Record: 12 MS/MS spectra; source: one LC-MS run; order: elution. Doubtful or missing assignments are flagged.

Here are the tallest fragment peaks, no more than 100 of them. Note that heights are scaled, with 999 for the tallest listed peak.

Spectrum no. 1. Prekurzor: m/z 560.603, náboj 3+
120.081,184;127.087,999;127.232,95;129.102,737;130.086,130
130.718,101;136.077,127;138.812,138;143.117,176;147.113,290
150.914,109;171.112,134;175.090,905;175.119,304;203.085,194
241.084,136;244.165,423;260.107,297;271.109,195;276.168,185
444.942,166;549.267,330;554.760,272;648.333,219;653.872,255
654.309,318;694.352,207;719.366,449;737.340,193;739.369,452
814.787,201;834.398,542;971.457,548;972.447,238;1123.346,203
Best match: AMGIAQHHDAVSGTER
Assignment confidence: 99%
PTMs: none
Calculated monoisotopic mass: 1678.7846 Da
Fragment annotation: internal GI-CO (143.117) | internal GI (171.112) | a2 (175.090) | y1 (175.119) | b2 (203.085) | b3 (260.107) | y5 (549.267) | y10^2 (554.760) | y6 (648.333) | y12^2 (654.309) | y7 (719.366) | y14^2 (739.369) | y8 (834.398) | y9 (971.457)

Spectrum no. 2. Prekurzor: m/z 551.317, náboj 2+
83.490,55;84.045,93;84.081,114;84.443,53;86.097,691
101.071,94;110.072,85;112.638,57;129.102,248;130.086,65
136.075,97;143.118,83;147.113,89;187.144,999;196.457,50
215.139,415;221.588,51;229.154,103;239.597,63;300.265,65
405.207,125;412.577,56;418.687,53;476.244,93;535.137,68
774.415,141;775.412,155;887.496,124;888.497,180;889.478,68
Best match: TIIGLQAGSNK
Assignment confidence: 99%
PTMs: none
Calculated monoisotopic mass: 1100.6190 Da
Taxon: Diaphorina citri
Fragment annotation: immonium Q-NH3 (84.045) | immonium K-NH3 (84.081) | immonium L/I (86.097) | immonium Q (101.071) | y1-H2O (129.102) | y1-NH3 (130.086) | y1 (147.113) | a2 (187.144) | b2 (215.139) | y4 (405.207) | y5 (476.244) | y8 (774.415) | y9 (887.496)

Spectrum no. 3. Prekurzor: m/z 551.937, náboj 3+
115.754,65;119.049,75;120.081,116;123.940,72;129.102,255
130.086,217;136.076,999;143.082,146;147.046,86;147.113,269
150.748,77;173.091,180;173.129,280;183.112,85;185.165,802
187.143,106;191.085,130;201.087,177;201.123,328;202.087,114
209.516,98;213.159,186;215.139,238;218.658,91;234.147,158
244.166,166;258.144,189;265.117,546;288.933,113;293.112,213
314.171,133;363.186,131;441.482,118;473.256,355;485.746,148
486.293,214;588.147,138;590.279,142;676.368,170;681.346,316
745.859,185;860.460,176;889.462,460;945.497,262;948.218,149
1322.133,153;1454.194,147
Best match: YESLTDPSRLESEK
Assignment confidence: 90%
PTMs: none
Calculated monoisotopic mass: 1652.7893 Da
Taxon: Diaphorina citri
Fragment annotation: y1-H2O (129.102) | y1-NH3 (130.086) | immonium Y (136.076) | y1 (147.113) | y3-H2O^2 (173.091) | y2-H2O (258.144) | a2 (265.117) | b2 (293.112) | y3 (363.186) | y8^2 (473.256) | y12^2 (681.346) | y8 (945.497)

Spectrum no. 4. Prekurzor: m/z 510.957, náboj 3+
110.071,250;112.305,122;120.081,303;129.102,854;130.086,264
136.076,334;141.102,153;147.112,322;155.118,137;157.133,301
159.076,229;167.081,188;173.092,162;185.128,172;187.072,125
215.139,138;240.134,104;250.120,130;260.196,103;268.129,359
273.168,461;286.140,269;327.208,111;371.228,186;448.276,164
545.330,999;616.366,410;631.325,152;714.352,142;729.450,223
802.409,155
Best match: MQKEITALAPSTIK
Assignment confidence: 90%
PTMs: none
Calculated monoisotopic mass: 1529.8487 Da
Fragment annotation: y1-H2O (129.102) | y1-NH3 (130.086) | y1 (147.112) | internal AL-CO (157.133) | internal TA (173.092) | internal AL (185.128) | internal IT (215.139) | b4-H2O^2 (250.120) | y2 (260.196) | internal PST-H2O (268.129) | y5^2 (273.168) | internal PST (286.140) | internal KEI (371.228) | y4 (448.276) | y5 (545.330) | y6 (616.366) | b6-NH3 (714.352) | y7 (729.450) | b7 (802.409)

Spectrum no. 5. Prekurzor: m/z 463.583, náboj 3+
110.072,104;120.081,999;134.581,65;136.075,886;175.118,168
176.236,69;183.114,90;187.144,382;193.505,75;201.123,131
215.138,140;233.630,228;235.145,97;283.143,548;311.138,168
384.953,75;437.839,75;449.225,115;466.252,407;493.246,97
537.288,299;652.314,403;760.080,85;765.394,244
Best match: FYVTIIDAPGHR
Assignment confidence: 99%
PTMs: none
Calculated monoisotopic mass: 1387.7248 Da
Taxon: Diaphorina citri
Fragment annotation: immonium H (110.072) | immonium F (120.081) | immonium Y (136.075) | y1 (175.118) | internal VT-H2O (183.114) | internal TI-CO (187.144) | internal VT (201.123) | internal TI (215.138) | y4^2 (233.630) | a2 (283.143) | b2 (311.138) | y4-NH3 (449.225) | y4 (466.252) | b4-H2O (493.246) | y5 (537.288) | y6 (652.314) | y7 (765.394)

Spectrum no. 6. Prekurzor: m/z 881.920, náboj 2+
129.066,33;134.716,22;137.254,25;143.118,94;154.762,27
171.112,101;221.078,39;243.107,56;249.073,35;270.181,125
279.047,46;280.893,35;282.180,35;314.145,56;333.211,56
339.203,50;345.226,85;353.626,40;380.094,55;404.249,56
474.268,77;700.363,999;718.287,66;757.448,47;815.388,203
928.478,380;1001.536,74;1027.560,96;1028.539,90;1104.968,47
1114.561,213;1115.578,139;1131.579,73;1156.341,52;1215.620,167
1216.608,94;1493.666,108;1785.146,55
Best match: GLVC[Methylthio]ETSVLDPEEGIR
Assignment confidence: 99%
PTMs: methylthio (MMTS) blocking on C4
Calculated monoisotopic mass: 1761.8277 Da
Fragment annotation: a2 (143.118) | b2 (171.112) | internal VC[Methylthio]-CO (221.078) | internal VC[Methylthio] (249.073) | b3 (270.181) | internal C[Methylthio]E (279.047) | y3 (345.226) | internal C[Methylthio]ET (380.094) | y4 (474.268) | y6 (700.363) | b7-H2O (718.287) | y7 (815.388) | y8 (928.478) | y9 (1027.560) | y10 (1114.561) | y11 (1215.620) | y13 (1493.666)
Likely interfering peptide: GANAC[Methylthio]GIESYAYLASVK, charge 2, m/z 881.91; its peaks: b2 (129.066) | b3 (243.107) | b4 (314.145) | y3 (333.211) | y4 (404.249) | y9 (1001.536)

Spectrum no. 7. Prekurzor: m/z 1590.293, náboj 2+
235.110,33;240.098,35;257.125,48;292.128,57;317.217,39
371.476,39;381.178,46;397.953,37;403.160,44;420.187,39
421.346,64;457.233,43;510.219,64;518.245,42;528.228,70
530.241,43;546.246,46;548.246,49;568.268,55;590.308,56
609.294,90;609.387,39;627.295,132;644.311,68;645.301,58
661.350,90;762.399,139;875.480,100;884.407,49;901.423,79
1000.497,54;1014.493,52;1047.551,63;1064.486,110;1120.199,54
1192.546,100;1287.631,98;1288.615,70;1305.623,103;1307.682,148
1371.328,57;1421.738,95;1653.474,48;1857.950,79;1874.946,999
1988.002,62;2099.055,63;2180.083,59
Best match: EVESTVQQYQIPGGLENPYTALTANDLTK
Assignment confidence: 90%
PTMs: none
Calculated monoisotopic mass: 3178.5670 Da
Taxon: Diaphorina citri
Fragment annotation: internal QQ (257.125) | internal QY (292.128) | internal QQY (420.187) | a5 (518.245) | b5-H2O (528.228) | b5 (546.246) | internal QQYQ (548.246) | internal PGGLEN (568.268) | y5 (590.308) | b6-H2O (627.295) | b6 (645.301) | y6 (661.350) | y7 (762.399) | y8 (875.480) | b8-NH3 (884.407) | b8 (901.423) | y10 (1047.551) | b9 (1064.486) | b10 (1192.546) | b11-H2O (1287.631) | b11-NH3 (1288.615) | b11 (1305.623) | y12 (1307.682) | y13 (1421.738) | y18-NH3 (1857.950) | y18 (1874.946) | y19 (1988.002) | y20-NH3 (2099.055)

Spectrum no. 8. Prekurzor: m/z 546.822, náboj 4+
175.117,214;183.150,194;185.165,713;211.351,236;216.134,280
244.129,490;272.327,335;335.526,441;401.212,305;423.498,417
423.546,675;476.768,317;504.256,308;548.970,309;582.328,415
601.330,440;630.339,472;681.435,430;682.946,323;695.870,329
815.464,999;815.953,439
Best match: ALKPTLGLIDPLHTLSLPER
Assignment confidence: 90%
PTMs: none
Calculated monoisotopic mass: 2183.2678 Da
Taxon: Diaphorina citri
Fragment annotation: y1 (175.117) | y3 (401.212) | y8^2 (476.768) | y5 (601.330) | y11-H2O^2 (630.339) | b7 (681.435) | y7 (815.464)

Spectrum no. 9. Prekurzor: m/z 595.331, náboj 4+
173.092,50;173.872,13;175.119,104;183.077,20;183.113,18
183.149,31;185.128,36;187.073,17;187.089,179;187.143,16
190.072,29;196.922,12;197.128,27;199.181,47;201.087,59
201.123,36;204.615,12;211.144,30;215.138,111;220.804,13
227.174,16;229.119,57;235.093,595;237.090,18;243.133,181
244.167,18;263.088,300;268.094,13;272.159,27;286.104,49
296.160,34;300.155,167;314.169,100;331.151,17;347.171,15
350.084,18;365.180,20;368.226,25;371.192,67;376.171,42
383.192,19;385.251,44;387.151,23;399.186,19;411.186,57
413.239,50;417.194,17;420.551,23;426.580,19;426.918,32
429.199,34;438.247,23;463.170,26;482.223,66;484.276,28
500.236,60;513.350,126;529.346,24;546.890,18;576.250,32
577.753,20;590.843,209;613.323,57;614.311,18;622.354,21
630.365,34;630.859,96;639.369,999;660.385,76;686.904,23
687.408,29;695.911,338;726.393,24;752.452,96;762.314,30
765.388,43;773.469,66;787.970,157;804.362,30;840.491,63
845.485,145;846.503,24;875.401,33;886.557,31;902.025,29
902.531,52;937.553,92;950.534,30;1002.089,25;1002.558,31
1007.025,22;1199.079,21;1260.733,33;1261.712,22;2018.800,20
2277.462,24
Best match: C[Methylthio]LIEALDAILPPSRPTEKPLR
Assignment confidence: 99%
PTMs: methylthio (MMTS) blocking on C1
Calculated monoisotopic mass: 2377.2862 Da
Taxon: Diaphorina citri
Fragment annotation: internal EA-CO (173.092) | y1 (175.119) | internal EA-H2O (183.077) | internal LP-CO (183.149) | internal AL (185.128) | internal DA (187.073) | internal LI-CO (199.181) | internal EA (201.087) | internal LD-CO (201.123) | internal LP (211.144) | internal IE-CO (215.138) | internal LI (227.174) | internal LD (229.119) | a2 (235.093) | internal IE (243.133) | b2 (263.088) | internal IEA-H2O (296.160) | internal ALD (300.155) | internal IEA (314.169) | y3-NH3 (368.226) | internal ALDA (371.192) | b3 (376.171) | y3 (385.251) | internal LDAI (413.239) | y11^3 (426.580) | internal EALD (429.199) | internal PPSR (438.247) | y4 (513.350) | b5 (576.250) | y10^2 (590.843) | y11-H2O^2 (630.365) | y11-NH3^2 (630.859) | y11^2 (639.369) | y12-H2O^2 (686.904) | y12-H2O^2 isotope (687.408) | y12^2 (695.911) | y13^2 (752.452) | y14^2 (787.970) | b7 (804.362) | y7 (840.491) | y15^2 (845.485) | b8 (875.401) | y16^2 (902.025) | y16^2 isotope (902.531) | y17^2 (937.553)

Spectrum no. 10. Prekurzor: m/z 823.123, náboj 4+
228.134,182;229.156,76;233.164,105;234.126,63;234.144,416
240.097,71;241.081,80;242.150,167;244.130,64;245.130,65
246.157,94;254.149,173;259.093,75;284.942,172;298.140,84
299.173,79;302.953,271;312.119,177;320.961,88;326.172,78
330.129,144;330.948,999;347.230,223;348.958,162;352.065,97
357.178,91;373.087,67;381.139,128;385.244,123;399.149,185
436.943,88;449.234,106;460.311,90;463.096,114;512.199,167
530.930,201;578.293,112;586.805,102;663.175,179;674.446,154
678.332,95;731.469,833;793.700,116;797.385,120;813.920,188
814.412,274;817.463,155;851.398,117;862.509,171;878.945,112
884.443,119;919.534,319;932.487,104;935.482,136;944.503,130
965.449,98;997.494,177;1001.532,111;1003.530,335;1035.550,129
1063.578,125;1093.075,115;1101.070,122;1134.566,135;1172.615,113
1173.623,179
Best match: EAESC[Methylthio]DC[Methylthio]LQGFQLTHSLGGGTGSGMGTLLISK
Assignment confidence: 90%
PTMs: methylthio (MMTS) blocking on C5 and methylthio (MMTS) blocking on C7
Calculated monoisotopic mass: 3288.4593 Da
Taxon: Diaphorina citri
Fragment annotation: internal LGG (228.134) | y2 (234.144) | internal LQG (299.173) | b3-H2O (312.119) | b3 (330.129) | y3 (347.230) | internal SC[Methylthio]D (352.065) | internal GTLL (385.244) | b4-H2O (399.149) | y4 (460.311) | b6-H2O (663.175) | y6 (674.446) | y7 (731.469) | y8 (862.509) | y19-NH3^2 (878.945) | y9 (919.534) | y20-NH3^2 (935.482) | y11 (1063.578) | y23-H2O^2 (1101.070)

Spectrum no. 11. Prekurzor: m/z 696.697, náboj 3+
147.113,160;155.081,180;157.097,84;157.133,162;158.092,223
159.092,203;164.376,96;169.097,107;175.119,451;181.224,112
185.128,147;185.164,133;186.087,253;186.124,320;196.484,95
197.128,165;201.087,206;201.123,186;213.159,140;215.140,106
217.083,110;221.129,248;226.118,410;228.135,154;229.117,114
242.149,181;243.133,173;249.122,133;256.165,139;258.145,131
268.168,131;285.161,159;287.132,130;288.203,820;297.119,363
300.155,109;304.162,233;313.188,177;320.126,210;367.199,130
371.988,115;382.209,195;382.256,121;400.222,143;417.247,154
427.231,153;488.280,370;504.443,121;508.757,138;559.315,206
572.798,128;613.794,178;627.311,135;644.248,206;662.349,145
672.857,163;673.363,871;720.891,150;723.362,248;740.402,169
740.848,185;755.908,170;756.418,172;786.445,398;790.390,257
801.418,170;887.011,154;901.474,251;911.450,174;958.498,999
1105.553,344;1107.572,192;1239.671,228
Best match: EANLQALAATFGDINAAIER
Assignment confidence: 99%
PTMs: none
Calculated monoisotopic mass: 2087.0647 Da
Taxon: Diaphorina citri
Fragment annotation: y1-NH3 (158.092) | y1 (175.119) | b2 (201.087) | internal ALA (256.165) | a3 (287.132) | b3-H2O (297.119) | y2 (304.162) | internal LQA (313.188) | internal FGD (320.126) | y3-NH3 (400.222) | y3 (417.247) | internal ANLQ (427.231) | y4 (488.280) | y5 (559.315) | b6 (627.311) | y6 (673.363) | b7-NH3 (723.362) | b7 (740.402) | y7 (786.445) | y8 (901.474) | y9 (958.498) | y10 (1105.553)

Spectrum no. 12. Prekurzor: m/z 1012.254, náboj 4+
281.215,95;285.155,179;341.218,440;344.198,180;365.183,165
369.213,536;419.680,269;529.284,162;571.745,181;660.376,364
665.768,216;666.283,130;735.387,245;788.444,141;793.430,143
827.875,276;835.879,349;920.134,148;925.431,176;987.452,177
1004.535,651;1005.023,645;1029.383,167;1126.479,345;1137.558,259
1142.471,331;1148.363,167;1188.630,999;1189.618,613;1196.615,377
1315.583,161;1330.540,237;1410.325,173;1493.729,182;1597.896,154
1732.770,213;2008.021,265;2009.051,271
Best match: HLDNM[Oxidation]SDEAIMGLNLPTGIPFVYELDENLKPVVSMK
Assignment confidence: 60%
Fragment annotation: internal GLN (285.155) | internal LNL (341.218) | internal PFV (344.198) | y3 (365.183) | internal LPTG (369.213) | b10^2 (571.745) | y6 (660.376) | b12^2 (665.768) | b15^2 (835.879) | y17^2 (1004.535) | b9 (1029.383) | b10 (1142.471) | y21^2 (1188.630) | y32^3 (1189.618) | b12 (1330.540) | y17 (2008.021)

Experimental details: The sample was sourced from Diaphorina citri. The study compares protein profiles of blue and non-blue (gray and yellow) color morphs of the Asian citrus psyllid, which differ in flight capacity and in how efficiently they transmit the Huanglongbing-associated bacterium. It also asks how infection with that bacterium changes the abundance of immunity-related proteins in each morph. The proteins underwent trypsin digestion. The experiment used Q Exactive as its mass spectrometer.